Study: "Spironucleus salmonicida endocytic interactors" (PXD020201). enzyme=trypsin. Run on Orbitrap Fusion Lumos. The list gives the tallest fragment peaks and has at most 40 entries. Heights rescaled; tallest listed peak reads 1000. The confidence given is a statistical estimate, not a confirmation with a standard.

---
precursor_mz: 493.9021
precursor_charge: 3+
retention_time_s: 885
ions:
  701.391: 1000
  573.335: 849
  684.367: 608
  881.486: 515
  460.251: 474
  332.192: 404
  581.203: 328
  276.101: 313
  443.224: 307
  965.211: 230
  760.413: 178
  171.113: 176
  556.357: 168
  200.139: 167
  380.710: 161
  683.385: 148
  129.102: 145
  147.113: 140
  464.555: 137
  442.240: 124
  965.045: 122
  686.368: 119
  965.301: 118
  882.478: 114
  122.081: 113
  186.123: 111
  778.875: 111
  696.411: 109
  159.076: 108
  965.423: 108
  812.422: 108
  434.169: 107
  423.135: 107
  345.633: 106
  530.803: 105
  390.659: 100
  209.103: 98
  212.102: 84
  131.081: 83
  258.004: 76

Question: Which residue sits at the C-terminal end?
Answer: It is lysine (K).

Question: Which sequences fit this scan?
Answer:
* ASM[+15.9949]QM[+15.9949]PTQIQNAK (confidence 0.99)

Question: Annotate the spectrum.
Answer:
y1-18: 129.102
a2: 131.081
y1: 147.113
b2: 159.076
y2-18: 200.139
M[+15.9949]Q internal: 276.101
y3: 332.192
M[+15.9949]QM[+15.9949] internal: 423.135
b4: 434.169
y4-18: 442.240
y4-17: 443.224
y4: 460.251
y5: 573.335
b5: 581.203
y6-17: 684.367
y6: 701.391
y8-18: 881.486

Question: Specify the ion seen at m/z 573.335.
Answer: m/z 573.335 corresponds to y5, i.e. the last 5 residues (IQNAK), charge 1+.

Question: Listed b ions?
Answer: b2, b4 and b5.

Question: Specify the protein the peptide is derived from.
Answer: TCP-1 chaperonin subunit alpha (SS50377_12985, V6M1G6), residues 223 to 235.